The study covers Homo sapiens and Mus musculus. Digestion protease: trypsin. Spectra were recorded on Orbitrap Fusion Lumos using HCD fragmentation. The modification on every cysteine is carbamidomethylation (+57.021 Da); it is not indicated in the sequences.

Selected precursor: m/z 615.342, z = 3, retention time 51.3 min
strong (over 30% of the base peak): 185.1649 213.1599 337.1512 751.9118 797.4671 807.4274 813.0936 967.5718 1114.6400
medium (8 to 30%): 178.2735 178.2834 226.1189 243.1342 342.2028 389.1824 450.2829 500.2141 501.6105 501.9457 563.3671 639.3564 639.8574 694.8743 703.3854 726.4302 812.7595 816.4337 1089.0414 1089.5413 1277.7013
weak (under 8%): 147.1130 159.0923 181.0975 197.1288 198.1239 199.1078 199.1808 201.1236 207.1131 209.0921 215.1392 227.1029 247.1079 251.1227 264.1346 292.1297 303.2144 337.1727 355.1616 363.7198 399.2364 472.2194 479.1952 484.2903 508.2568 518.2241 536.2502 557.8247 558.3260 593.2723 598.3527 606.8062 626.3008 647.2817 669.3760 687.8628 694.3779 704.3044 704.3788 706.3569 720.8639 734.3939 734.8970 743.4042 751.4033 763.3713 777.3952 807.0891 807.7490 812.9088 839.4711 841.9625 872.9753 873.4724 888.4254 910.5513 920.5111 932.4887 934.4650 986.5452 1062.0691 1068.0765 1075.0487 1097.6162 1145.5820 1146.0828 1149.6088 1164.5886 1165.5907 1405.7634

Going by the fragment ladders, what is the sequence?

With m/z 615.342 and charge 3+, the precursor has a neutral mass of 1843.004 Da.

y ladder as read from the C-terminus, with water plus a proton (19.018) as the base:
y1 147.1130: +128.0952 = K
y2 303.2144: +156.1014 = R
y3 450.2829: +147.0685 = F
y4 563.3671: +113.0842 = L/I
y5 726.4302: +163.0631 = Y
y6 797.4671: +71.0369 = A
y7 910.5513: +113.0842 = L/I
y8 967.5718: +57.0205 = G
y9 1114.6400: +147.0682 = F
y10 1277.7013: +163.0613 = Y
y11 1405.7634: +128.0621 = Q
MH+ minus the last y ion: 438.25 = a gap, left open

In the b series, reading runs from the N-terminus and begins at a proton (1.007):
b2 213.1599: +212.1526 = possibly L/I + V
b3 342.2028: +129.0429 = E
b? 934.4650: +592.2622 = a gap, left open

b 342.2028 plus y 1405.7634 differs from the neutral mass plus two protons by 97.05 = P

These steps get as far as <gap 212.1526>EPQYFGLAYLFRK, leaving the gaps open. I and L are not distinguished.

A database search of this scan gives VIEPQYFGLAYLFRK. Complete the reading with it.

Gap 212.1526 -> VI (212.152)
Calculated mass 1843.003 Da; observed 1843.004 Da.

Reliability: 0.99
Marked peaks: y1 147.1130, a2 185.1649, PQ-CO internal 198.1239, EP-CO internal 199.1078, EP-H2O internal 209.0921, b2 213.1599, IE-CO internal 215.1392, PQ internal 226.1189, EP internal 227.1029, IE internal 243.1342, QY-CO internal 264.1346, QY internal 292.1297, y2 303.2144, EPQ-H2O internal 337.1512, b3 342.2028, EPQ internal 355.1616, y5²⁺ 363.7198, PQY internal 389.1824, y6²⁺ 399.2364, y3 450.2829, y8²⁺ 484.2903, y12³⁺ 501.6105, y12³⁺ isotope 501.9457, EPQY internal 518.2241, PQYF internal 536.2502, y9²⁺ 557.8247, y9²⁺ isotope 558.3260, y4 563.3671, PQYFG internal 593.2723, y10²⁺ 639.3564, y10²⁺ isotope 639.8574, y11-NH3²⁺ 694.8743, y11²⁺ 703.3854, PQYFGL internal 706.3569, y5 726.4302, y12-NH3²⁺ 743.4042, y12²⁺ 751.9118, y6 797.4671, y13-H2O²⁺ 807.4274, y13²⁺ 816.4337, y14²⁺ 872.9753, y14²⁺ isotope 873.4724, y7 910.5513, b8 934.4650, y8 967.5718, y9-NH3 1097.6162, y9 1114.6400, y10 1277.7013, y11 1405.7634